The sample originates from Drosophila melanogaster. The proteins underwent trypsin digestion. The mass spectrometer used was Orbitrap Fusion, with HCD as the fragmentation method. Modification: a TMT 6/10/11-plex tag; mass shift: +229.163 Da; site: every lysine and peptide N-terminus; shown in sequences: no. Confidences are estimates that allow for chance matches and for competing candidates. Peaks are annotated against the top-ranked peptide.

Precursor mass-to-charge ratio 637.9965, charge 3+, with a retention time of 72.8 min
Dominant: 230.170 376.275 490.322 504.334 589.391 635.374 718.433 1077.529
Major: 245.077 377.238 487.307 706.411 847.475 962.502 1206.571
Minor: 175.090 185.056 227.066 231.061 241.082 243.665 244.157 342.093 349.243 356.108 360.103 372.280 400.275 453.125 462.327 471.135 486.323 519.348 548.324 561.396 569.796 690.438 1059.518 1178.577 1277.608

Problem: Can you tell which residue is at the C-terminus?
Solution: Lysine, K.

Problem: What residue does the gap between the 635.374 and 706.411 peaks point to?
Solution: The residue matching the gap of 71.037 is alanine (A), residue mass 71.037.

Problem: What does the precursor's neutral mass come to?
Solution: 1910.968 Da, found by subtracting 1.00728 from the m/z and multiplying the difference by 3.

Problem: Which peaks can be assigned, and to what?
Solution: internal ED-H2O = 227.066, cleaved tag = 230.170, internal DD = 231.061, y(2)-NH3++ = 244.157, internal ED = 245.077, internal EDD-H2O = 342.093, a(1) = 349.243, internal EDD = 360.103, y(1) = 376.275, b(1) = 377.238, a(2) = 462.327, y(2)-H2O = 486.323, y(2)-NH3 = 487.307, b(2) = 490.322, y(2) = 504.334, a(3) = 561.396, b(3) = 589.391, y(3) = 635.374, a(4) = 690.438, y(4) = 706.411, b(4) = 718.433, b(5) = 847.475, b(6) = 962.502, b(7)-H2O = 1059.518, b(7) = 1077.529, a(8) = 1178.577, b(8) = 1206.571, b(9) = 1277.608

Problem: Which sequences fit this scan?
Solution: FIVEEDDEAMQK
Assignment confidence: 0.99
Runners-up: none

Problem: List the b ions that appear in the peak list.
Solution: b1, b2, b3, b4, b5, b6, b7, b8 and b9.

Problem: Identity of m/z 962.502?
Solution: m/z 962.502 is b(6): the first 6 residues (FIVEED), charge 1+.